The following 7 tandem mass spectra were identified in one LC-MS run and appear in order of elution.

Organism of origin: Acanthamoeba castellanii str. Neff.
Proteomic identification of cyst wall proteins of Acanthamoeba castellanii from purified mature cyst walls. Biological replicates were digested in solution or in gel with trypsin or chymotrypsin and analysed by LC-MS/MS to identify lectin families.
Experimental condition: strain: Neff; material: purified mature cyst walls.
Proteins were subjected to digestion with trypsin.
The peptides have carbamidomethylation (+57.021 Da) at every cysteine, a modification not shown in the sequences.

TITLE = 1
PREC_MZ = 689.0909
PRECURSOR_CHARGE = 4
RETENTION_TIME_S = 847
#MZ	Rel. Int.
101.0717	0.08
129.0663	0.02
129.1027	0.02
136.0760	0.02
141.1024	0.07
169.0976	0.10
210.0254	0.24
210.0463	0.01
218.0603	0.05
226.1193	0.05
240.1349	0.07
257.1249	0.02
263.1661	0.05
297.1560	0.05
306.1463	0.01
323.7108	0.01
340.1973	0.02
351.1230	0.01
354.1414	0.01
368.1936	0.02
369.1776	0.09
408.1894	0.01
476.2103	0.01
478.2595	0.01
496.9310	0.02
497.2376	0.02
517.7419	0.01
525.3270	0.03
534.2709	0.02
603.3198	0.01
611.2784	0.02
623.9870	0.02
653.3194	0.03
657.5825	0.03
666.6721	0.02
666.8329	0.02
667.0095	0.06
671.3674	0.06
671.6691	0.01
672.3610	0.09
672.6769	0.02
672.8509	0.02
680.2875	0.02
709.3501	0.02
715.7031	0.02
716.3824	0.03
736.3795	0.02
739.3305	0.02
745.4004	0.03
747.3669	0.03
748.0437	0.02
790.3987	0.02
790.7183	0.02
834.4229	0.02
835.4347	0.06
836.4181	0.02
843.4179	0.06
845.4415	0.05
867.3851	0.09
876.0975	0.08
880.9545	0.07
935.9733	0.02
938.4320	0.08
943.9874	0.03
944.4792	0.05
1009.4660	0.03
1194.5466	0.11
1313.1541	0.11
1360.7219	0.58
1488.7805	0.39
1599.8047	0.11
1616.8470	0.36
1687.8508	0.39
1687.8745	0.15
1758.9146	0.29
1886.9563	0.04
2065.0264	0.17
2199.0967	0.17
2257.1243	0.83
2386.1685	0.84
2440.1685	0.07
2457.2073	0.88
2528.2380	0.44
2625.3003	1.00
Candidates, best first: {"GAPAAEGGQQQAAQGAPGGQRPAGDRPPR": "90%"}
Cleavages seen: 15 of 28
Species: Acanthamoeba castellanii
Order not fixed by the main ion series: G1-A2, P17-D25, R26-R29
Labelled peaks:
| m/z | ion |
|---|---|
| 101.07 | a2 |
| 129.07 | b2 |
| 141.10 | internal-AP-CO |
| 169.10 | internal-AP |
| 226.12 | b3 |
| 240.13 | internal-APA |
| 257.12 | internal-QQ |
| 263.17 | y4 2+ |
| 297.16 | b4 |
| 340.20 | a5 |
| 368.19 | b5 |
| 369.18 | internal-PAAE |
| 496.93 | y15 3+ |
| 497.24 | b6 |
| 525.33 | y4 |
| 611.28 | b8 |
| 716.38 | y14 2+ |
| 736.38 | y15-NH3 2+ |
| 739.33 | b9 |
| 835.43 | y17-H2O 2+ |
| 843.42 | y26 3+ |
| 943.99 | y19 2+ |
| 1313.15 | y27 2+ |
| 1360.72 | y13 |
| 1488.78 | y15 |
| 1599.80 | y16-NH3 |
| 1616.85 | y16 |
| 1687.87 | y17 |
| 1758.91 | y18 |
| 1886.96 | y19 |
| 2257.12 | y23 |
| 2386.17 | y24 |
| 2440.17 | y25-NH3 |
| 2457.21 | y25 |
| 2528.24 | y26 |
| 2625.30 | y27 |

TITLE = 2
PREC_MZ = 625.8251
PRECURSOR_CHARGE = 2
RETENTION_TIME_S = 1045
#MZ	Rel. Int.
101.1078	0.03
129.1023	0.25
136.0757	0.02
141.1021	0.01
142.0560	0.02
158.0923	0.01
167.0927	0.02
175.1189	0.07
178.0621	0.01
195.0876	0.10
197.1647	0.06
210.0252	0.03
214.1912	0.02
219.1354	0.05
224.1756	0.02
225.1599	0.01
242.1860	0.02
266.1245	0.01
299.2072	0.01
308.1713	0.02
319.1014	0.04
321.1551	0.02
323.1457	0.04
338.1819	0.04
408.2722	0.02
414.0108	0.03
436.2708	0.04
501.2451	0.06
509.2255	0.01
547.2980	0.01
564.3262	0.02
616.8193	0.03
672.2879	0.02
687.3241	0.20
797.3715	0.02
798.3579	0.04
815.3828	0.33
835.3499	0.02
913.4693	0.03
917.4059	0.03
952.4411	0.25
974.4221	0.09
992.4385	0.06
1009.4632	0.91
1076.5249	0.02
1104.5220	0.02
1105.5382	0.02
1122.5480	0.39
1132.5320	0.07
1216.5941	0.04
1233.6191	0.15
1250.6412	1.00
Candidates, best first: {"KIGHQWYYR": "99%"}
Cleavages seen: 8 of 8
Order not fixed by the main ion series: none
Labelled peaks:
| m/z | ion |
|---|---|
| 101.11 | a1 |
| 136.08 | Y immonium |
| 158.09 | y1-NH3 |
| 167.09 | internal-GH-CO |
| 175.12 | y1 |
| 195.09 | internal-GH |
| 214.19 | a2 |
| 224.18 | b2-H2O |
| 225.16 | b2-NH3 |
| 242.19 | b2 |
| 266.12 | internal-HQ |
| 299.21 | b3 |
| 308.17 | internal-IGH |
| 321.16 | y2-NH3 |
| 323.15 | internal-GHQ |
| 338.18 | y2 |
| 408.27 | a4 |
| 436.27 | b4 |
| 501.25 | y3 |
| 509.23 | internal-GHQW |
| 547.30 | b5-NH3 |
| 564.33 | b5 |
| 616.82 | precursor-H2O 2+ |
| 687.32 | y4 |
| 798.36 | y5-NH3 |
| 815.38 | y5 |
| 913.47 | b7 |
| 952.44 | y6 |
| 992.44 | y7-NH3 |
| 1009.46 | y7 |
| 1076.52 | b8 |
| 1122.55 | y8 |
| 1250.64 | precursor |

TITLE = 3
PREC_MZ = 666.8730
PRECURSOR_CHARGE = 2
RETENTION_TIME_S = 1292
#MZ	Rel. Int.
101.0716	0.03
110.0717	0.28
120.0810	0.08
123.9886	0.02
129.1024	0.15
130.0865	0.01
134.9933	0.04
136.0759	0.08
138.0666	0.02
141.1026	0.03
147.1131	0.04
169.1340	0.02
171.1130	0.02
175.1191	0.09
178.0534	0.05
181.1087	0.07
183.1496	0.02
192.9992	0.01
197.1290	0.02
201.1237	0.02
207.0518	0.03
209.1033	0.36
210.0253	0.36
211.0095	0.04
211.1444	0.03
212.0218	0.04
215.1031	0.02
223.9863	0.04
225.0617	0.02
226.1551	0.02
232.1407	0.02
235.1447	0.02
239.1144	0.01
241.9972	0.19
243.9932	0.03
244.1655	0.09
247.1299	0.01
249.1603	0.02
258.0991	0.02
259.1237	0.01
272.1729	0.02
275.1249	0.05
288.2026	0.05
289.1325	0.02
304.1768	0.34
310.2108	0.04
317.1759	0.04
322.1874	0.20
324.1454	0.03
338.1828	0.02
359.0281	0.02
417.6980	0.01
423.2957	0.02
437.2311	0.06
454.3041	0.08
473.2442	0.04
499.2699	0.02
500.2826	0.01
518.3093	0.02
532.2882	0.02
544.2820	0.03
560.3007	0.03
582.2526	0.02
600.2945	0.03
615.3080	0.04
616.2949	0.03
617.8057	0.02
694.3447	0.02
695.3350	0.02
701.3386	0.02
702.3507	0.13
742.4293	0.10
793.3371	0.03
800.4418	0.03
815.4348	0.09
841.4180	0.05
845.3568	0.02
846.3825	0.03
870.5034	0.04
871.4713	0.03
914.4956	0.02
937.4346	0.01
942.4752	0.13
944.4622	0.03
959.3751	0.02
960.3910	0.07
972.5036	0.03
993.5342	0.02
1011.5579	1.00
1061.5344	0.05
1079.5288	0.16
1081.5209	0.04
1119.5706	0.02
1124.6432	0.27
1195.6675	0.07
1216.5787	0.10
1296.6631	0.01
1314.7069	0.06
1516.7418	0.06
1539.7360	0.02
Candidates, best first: {"HALPVLSAAPSGGR": "99%"}
Cleavages seen: 10 of 13
Species: Acanthamoeba castellanii
Order not fixed by the main ion series: S7-A8, P10-G12
Labelled peaks:
| m/z | ion |
|---|---|
| 110.07 | H immonium |
| 169.13 | internal-PV-CO |
| 175.12 | y1 |
| 181.11 | a2 |
| 183.15 | internal-LP-CO |
| 197.13 | internal-PV |
| 201.12 | internal-LS |
| 209.10 | b2 |
| 211.14 | internal-LP |
| 232.14 | y2 |
| 304.18 | b3-H2O |
| 310.21 | internal-LPV |
| 322.19 | b3 |
| 423.30 | internal-LPVL |
| 473.24 | y5 |
| 518.31 | b5 |
| 544.28 | y6 |
| 702.35 | y8 |
| 815.43 | y9 |
| 914.50 | y10 |
| 1011.56 | y11 |
| 1124.64 | y12 |
| 1195.67 | y13 |

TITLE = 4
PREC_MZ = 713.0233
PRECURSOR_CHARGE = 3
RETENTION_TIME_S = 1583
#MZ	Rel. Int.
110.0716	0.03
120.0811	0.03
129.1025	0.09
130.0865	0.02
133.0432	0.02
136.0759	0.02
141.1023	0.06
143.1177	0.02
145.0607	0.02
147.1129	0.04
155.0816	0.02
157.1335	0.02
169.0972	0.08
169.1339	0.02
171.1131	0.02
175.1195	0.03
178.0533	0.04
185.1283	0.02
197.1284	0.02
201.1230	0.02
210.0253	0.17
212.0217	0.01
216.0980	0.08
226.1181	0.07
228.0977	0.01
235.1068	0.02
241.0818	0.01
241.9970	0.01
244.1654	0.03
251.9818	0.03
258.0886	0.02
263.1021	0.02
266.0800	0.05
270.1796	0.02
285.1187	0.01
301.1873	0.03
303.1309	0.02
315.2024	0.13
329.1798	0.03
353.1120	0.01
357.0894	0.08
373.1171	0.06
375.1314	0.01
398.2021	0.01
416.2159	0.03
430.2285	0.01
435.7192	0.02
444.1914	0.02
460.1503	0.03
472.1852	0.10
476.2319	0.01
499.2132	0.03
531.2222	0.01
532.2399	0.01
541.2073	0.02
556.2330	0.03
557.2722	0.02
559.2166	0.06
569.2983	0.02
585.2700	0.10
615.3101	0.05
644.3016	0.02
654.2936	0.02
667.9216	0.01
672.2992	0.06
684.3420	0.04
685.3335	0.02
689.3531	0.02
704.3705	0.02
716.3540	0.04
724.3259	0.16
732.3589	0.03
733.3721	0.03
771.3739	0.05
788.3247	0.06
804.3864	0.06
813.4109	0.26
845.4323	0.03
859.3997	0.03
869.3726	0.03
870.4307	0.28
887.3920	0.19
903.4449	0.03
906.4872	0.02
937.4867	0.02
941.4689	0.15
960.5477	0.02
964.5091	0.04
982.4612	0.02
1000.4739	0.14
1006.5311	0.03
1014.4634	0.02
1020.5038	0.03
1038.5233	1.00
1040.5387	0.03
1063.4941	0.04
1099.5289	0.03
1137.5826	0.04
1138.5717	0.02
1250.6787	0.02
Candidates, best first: {"SGAISPCDVIVPAGPTGQDPAK": "99%"}
Cleavages seen: 16 of 21
Species: Acanthamoeba castellanii
Order not fixed by the main ion series: S1-G2, P6-D8, G17-Q18, P20-A21
Labelled peaks:
| m/z | ion |
|---|---|
| 129.10 | y1-H2O |
| 130.09 | y1-NH3 |
| 133.04 | C(cam) immonium |
| 141.10 | internal-PA-CO |
| 145.06 | b2 |
| 147.11 | y1 |
| 155.08 | internal-GP |
| 157.13 | internal-AI-CO |
| 169.10 | internal-PA |
| 169.13 | internal-VP-CO |
| 185.13 | internal-AI |
| 197.13 | internal-VP |
| 201.12 | y2-NH3 |
| 216.10 | b3 |
| 226.12 | internal-PAG |
| 258.09 | internal-PC |
| 301.19 | a4 |
| 315.20 | y3 |
| 329.18 | b4 |
| 373.12 | internal-PCD |
| 375.13 | internal-CDV |
| 398.20 | b5-H2O |
| 416.22 | b5 |
| 430.23 | y4 |
| 435.72 | y9 2+ |
| 460.15 | internal-SPCD |
| 472.19 | internal-PCDV |
| 499.21 | internal-PTGQD |
| 569.30 | y12 2+ |
| 585.27 | internal-PCDVI |
| 615.31 | y6 |
| 684.34 | internal-PCDVIV |
| 716.35 | y7 |
| 788.32 | b8 |
| 804.39 | y16-NH3 2+ |
| 813.41 | y8 |
| 859.40 | a9 |
| 870.43 | y9 |
| 887.39 | b9 |
| 941.47 | y10 |
| 982.46 | b10-H2O |
| 1000.47 | b10 |
| 1020.50 | y11-H2O |
| 1038.52 | y11 |
| 1137.58 | y12 |
| 1250.68 | y13 |

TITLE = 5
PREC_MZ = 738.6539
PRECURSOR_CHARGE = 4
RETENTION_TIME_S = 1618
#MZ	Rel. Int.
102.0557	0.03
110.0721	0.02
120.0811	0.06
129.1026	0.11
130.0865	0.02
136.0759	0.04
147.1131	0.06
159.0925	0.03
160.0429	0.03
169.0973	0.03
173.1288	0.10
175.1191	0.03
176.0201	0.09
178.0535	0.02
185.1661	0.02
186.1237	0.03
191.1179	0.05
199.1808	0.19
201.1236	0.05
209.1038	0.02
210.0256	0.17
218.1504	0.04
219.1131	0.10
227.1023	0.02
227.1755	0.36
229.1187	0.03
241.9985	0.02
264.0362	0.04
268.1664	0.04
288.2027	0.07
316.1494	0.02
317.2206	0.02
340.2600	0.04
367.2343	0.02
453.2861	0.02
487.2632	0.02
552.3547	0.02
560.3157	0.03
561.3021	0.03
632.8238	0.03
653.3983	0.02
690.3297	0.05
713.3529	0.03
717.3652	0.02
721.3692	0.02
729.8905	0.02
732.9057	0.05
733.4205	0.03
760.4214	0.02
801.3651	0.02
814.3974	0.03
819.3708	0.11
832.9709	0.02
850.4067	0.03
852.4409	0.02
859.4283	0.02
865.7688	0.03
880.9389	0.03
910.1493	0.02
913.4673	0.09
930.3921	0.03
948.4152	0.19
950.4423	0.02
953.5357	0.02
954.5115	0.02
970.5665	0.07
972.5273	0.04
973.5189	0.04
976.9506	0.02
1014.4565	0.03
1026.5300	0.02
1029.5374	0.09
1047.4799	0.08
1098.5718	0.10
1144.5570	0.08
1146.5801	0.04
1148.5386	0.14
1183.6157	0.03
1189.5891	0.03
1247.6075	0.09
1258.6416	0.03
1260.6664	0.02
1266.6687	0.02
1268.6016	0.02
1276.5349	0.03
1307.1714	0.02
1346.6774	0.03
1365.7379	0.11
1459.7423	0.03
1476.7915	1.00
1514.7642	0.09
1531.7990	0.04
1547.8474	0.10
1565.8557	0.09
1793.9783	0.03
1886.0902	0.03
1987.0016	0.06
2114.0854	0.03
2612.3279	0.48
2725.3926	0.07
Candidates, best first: {"ILIPEGSKDVTVGKPAVVTVEEEEDVAK": "99%"}
Cleavages seen: 16 of 27
Species: Acanthamoeba castellanii
Order not fixed by the main ion series: P4-K8, V10-K14, P15-A16
Labelled peaks:
| m/z | ion |
|---|---|
| 102.06 | E immonium |
| 129.10 | y1-H2O |
| 130.09 | y1-NH3 |
| 147.11 | y1 |
| 199.18 | a2 |
| 201.12 | y2-NH3 |
| 218.15 | y2 |
| 227.18 | b2 |
| 268.17 | internal-PAV |
| 316.15 | internal-DVT |
| 317.22 | y3 |
| 340.26 | b3 |
| 367.23 | internal-PAVV |
| 690.33 | y6 |
| 801.37 | y7-H2O |
| 819.37 | y7 |
| 930.39 | y8-H2O |
| 948.42 | y8 |
| 953.54 | b9 |
| 1047.48 | y9 |
| 1148.54 | y10 |
| 1247.61 | y11 |
| 1260.67 | b24 2+ |
| 1346.68 | y12 |
| 1514.76 | y14 |
| 2114.09 | y20 |
| 2612.33 | y25 |
| 2725.39 | y26 |

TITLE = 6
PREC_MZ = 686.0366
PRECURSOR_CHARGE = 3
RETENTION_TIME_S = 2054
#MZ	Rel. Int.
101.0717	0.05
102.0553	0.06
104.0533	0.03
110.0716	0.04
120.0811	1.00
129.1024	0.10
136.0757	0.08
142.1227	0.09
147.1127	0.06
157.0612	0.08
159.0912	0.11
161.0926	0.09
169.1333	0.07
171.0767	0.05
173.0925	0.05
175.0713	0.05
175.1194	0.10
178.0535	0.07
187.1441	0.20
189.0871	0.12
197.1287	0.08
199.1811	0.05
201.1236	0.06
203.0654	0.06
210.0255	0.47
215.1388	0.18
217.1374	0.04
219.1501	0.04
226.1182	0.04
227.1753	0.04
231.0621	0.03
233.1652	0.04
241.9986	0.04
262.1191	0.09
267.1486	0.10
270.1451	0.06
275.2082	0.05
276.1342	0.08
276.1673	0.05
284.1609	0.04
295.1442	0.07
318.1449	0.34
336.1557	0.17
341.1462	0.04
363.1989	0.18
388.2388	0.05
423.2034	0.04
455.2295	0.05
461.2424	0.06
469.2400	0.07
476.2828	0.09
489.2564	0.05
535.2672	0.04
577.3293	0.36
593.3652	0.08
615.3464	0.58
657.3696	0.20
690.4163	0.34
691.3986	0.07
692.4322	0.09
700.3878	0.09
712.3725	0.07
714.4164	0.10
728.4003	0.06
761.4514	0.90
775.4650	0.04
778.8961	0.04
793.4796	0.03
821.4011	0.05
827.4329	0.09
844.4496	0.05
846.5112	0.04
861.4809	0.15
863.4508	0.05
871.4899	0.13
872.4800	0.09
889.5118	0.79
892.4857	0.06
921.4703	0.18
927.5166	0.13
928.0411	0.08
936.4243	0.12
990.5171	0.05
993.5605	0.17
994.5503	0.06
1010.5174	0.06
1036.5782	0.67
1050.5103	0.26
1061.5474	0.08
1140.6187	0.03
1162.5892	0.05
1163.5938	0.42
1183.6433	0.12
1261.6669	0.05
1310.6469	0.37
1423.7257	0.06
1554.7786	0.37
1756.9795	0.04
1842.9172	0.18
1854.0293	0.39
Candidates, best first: {"SDPPLTALVTAEFVPQDKK": "99%"}
Cleavages seen: 11 of 18
Species: Acanthamoeba castellanii
Order not fixed by the main ion series: S1-D2, P4-L8, P15-D17
Labelled peaks:
| m/z | ion |
|---|---|
| 101.07 | Q immonium |
| 102.06 | E immonium |
| 120.08 | F immonium |
| 129.10 | y1-H2O |
| 147.11 | y1 |
| 175.07 | a2 |
| 203.07 | b2 |
| 275.21 | y2 |
| 341.15 | internal-PQD |
| 469.24 | internal-PQDK |
| 593.37 | internal-PPLTAL |
| 615.35 | y5 |
| 714.42 | y6 |
| 844.45 | y7-NH3 |
| 861.48 | y7 |
| 927.52 | y17 2+ |
| 990.52 | y8 |
| 1061.55 | y9 |
| 1162.59 | y10 |
| 1261.67 | y11 |
| 1423.73 | b14-H2O |
| 1756.98 | y16 |
| 1854.03 | y17 |

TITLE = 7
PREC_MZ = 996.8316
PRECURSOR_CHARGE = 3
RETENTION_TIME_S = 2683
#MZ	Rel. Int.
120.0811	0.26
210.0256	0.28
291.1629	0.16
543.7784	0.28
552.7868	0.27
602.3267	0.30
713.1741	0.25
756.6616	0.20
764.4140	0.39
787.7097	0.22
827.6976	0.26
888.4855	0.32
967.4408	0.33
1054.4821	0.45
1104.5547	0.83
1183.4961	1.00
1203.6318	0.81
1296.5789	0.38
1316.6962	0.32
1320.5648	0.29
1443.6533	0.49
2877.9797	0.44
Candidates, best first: {"LADHPVLAASEVLQTFLESDAEEFSAAK": "90%"}
Cleavages seen: 9 of 27
Species: Acanthamoeba castellanii
Order not fixed by the main ion series: L1-A9, S10-E11, Q14-T15, D20-K28
Labelled peaks:
| m/z | ion |
|---|---|
| 120.08 | F immonium |
| 543.78 | b11-H2O 2+ |
| 552.79 | b11 2+ |
| 602.33 | b12 2+ |
| 764.41 | b15-H2O 2+ |
| 888.49 | b9 |
| 967.44 | y9 |
| 1054.48 | y10 |
| 1104.55 | b11 |
| 1183.50 | y11 |
| 1203.63 | b12 |
| 1296.58 | y12 |
| 1316.70 | b13 |
| 1443.65 | y13 |